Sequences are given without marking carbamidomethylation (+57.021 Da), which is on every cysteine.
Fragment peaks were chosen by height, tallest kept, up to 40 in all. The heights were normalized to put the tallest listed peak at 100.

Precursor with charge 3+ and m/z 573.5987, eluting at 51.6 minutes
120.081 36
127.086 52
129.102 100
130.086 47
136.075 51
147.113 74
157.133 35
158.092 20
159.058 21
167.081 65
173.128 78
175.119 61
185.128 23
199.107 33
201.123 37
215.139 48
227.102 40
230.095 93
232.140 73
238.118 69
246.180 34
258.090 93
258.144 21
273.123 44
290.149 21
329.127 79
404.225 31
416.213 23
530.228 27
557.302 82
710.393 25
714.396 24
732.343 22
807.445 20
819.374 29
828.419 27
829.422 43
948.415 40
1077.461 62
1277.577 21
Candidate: [Delta:H(2)C(2)]-ACALSIEESCRPGDK 90%
PTMs: an acetaldehyde adduct on the N-terminus | Calculated mass: 1717.7764 Da | Matched intensity: 39% | Cleavages seen: 9 of 14 | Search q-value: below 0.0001 | Source protein: Succinate dehydrogenase [ubiquinone] flavoprotein subunit, mitochondrial (SDHA, P31040) | Species: Homo sapiens | Neutral mass: 1717.774 Da | Stretches of unproven order: A1-C2, S5-I6, C10-R11, P12-D14
Labelled peaks:
120.081 36 ?
127.086 52 ?
129.102 100 y1-H2O
130.086 47 y1-NH3
136.075 51 ?
147.113 74 y1
157.133 35 ?
158.092 20 ?
159.058 21 ?
167.081 65 ?
173.128 78 ?
175.119 61 ?
185.128 23 ?
199.107 33 ?
201.123 37 ?
215.139 48 ?
227.102 40 ?
230.095 93 a2
232.140 73 ?
238.118 69 ?
246.180 34 ?
258.090 93 b2
258.144 21 ?
273.123 44 ?
290.149 21 ?
329.127 79 b3
404.225 31 ?
416.213 23 y4
530.228 27 y9-H2O²⁺
557.302 82 ?
710.393 25 ?
714.396 24 ?
732.343 22 y6
807.445 20 ?
819.374 29 y7
828.419 27 ?
829.422 43 ?
948.415 40 y8
1077.461 62 y9
1277.577 21 y11

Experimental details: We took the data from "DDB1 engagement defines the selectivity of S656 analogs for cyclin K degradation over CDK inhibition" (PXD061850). The sample was sourced from Homo sapiens. Proteins were cut into peptides with trypsin. The measurements used Q Exactive HF as the mass spectrometer and HCD for fragmentation.